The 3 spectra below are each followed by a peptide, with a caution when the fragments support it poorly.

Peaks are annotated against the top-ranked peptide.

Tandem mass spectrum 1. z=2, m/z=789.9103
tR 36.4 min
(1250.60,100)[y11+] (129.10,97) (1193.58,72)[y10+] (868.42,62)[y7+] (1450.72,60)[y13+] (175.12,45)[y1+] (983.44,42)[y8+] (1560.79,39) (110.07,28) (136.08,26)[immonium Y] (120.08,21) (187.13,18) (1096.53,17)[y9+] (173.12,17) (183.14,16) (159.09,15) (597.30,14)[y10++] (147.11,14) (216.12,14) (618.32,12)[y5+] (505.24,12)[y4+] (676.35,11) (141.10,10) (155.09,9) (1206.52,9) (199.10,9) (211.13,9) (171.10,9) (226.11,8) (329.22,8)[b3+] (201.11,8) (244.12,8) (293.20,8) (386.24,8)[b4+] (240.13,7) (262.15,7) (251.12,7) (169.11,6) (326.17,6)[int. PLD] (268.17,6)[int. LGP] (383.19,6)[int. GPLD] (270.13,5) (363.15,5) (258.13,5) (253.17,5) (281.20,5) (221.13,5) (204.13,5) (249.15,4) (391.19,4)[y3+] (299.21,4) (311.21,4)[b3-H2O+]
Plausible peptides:
#1 KSLGPLDSYINTDR, probability 0.99
PTMs: none; Theoretical neutral mass: 1577.8049 Da

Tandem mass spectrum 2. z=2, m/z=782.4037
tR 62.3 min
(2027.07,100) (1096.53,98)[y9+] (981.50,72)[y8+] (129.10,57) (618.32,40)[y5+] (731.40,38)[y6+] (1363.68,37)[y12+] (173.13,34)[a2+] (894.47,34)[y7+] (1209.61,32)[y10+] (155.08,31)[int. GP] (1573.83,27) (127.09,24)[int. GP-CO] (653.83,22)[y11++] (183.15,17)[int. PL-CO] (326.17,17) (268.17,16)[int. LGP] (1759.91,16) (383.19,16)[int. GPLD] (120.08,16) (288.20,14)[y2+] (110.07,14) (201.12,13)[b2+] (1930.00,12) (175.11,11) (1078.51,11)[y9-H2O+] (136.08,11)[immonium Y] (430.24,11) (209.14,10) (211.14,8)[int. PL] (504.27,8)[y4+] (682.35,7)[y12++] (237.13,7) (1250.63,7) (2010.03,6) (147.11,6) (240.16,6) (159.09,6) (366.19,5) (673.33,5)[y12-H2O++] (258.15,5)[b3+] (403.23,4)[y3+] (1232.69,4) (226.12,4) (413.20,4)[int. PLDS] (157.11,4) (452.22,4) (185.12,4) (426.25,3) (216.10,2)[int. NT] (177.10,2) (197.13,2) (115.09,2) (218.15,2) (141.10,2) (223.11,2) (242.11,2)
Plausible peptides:
#1 SLGPLDSYINTDRL, probability 0.99
PTMs: none; Theoretical neutral mass: 1562.7940 Da

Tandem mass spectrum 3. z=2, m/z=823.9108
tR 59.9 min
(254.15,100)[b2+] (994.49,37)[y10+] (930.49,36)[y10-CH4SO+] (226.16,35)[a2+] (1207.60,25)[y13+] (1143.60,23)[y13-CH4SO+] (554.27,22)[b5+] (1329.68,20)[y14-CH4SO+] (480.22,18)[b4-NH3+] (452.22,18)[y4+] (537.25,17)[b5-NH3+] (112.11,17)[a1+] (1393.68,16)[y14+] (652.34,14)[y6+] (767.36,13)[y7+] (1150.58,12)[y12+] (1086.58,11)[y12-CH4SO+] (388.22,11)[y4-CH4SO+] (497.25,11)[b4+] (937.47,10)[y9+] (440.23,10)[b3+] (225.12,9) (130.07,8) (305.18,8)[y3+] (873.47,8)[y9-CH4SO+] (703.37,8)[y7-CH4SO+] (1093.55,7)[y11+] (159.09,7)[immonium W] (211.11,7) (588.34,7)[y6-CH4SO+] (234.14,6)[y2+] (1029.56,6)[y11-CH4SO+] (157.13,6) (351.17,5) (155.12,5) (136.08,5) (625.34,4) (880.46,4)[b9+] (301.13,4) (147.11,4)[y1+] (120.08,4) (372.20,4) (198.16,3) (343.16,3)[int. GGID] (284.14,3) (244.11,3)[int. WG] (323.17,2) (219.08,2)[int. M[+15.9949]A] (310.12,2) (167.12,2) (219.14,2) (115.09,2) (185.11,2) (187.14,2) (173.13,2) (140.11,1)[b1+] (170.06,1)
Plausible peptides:
#1 [+26.0157]-INWGGVGGIDSIM[+15.9949]ASK, probability 0.80

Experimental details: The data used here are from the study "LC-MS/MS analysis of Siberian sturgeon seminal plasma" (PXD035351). Taxon: Acipenser baerii. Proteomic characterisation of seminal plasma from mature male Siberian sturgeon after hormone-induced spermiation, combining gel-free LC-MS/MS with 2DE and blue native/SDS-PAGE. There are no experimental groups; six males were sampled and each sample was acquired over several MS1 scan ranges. Experimental condition: material: seminal plasma; treatment: LH-RH injection. Digestion protease: trypsin. Mass spectrometer: Orbitrap Exploris 480.